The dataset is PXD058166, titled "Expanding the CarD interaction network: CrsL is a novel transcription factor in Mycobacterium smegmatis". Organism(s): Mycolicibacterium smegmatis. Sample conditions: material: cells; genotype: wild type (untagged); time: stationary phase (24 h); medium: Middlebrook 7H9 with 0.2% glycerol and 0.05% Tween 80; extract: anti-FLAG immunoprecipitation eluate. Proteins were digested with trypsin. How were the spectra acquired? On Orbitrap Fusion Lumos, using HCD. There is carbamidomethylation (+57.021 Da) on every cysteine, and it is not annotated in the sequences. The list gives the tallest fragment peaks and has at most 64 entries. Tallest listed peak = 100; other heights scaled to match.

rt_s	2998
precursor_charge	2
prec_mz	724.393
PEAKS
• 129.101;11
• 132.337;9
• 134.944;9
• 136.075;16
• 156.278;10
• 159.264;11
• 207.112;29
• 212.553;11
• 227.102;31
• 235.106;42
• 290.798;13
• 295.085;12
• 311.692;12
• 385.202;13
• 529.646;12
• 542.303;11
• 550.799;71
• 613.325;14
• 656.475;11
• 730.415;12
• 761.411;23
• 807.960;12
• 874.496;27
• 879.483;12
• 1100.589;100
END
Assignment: AYIPELTASDIVR
How sure: 0.90
Also possible: none in contention
Modified residues: none | Monoisotopic mass: 1446.7718 Da | Explained intensity: 64%
Fragment matches:
y10	1100.589
y10++	550.799
b2	235.106
PE internal	227.102
a2	207.112
y8	874.496
y7	761.411
Y immonium	136.075